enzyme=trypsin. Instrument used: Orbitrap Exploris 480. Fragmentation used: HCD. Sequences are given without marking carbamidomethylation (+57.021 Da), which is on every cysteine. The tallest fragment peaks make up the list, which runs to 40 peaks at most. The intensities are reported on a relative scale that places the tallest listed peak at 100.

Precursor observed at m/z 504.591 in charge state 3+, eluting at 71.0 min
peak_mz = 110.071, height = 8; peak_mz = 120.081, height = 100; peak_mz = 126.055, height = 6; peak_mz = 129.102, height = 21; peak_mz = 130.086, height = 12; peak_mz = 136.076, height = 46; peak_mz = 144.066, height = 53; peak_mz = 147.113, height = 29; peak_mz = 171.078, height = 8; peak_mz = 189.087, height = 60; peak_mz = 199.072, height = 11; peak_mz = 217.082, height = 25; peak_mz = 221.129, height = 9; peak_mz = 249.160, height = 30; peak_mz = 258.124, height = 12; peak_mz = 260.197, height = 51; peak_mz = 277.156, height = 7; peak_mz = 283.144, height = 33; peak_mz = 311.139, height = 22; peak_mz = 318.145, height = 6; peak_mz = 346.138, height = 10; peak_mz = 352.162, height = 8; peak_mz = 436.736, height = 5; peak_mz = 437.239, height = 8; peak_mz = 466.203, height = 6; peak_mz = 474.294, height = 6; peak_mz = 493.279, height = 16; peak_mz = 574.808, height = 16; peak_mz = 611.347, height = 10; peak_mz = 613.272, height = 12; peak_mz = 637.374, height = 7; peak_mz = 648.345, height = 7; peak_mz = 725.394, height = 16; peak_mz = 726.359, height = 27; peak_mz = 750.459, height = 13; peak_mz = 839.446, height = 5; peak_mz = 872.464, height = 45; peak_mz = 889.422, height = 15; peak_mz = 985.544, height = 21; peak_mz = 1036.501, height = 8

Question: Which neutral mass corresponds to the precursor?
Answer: A neutral mass of 1510.751 Da follows from (m/z − 1.00728) × 3.

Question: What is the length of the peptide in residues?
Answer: 12 amino acid residues.

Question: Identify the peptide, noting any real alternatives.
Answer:
1. DTFYIFNHVDIK 0.99

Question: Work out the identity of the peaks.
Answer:
| m/z | ion |
|---|---|
| 120.081 | immonium F |
| 189.087 | a2 |
| 260.197 | y2 |
| 136.076 | immonium Y |
| 872.464 | y7 |
| 283.144 | int. FY-CO |
| 249.160 | int. YI-CO |
| 147.113 | y1 |
| 217.082 | b2 |
| 311.139 | int. FY |
| 985.544 | y8 |
| 129.102 | y1-H2O |
| 493.279 | y8++ |
| 725.394 | y6 |
| 574.808 | y9++ |
| 130.086 | y1-NH3 |
| 199.072 | b2-H2O |
| 346.138 | b3-H2O |
| 611.347 | y5 |
| 110.071 | immonium H |
| 352.162 | int. HVD |
| 648.345 | y10++ |
| 277.156 | int. YI |
| 466.203 | int. NHVD |
| 474.294 | y4 |
| 436.736 | y7++ |

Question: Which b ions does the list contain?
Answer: b2.

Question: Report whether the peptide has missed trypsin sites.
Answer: The peptide contains none.

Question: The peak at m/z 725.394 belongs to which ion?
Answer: What appears at m/z 725.394 is y6, namely the last 6 residues (NHVDIK), charge 1+.

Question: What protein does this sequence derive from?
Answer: Transmembrane 9 superfamily member 2 (Tm9sf2, P58021), residues 203 to 214.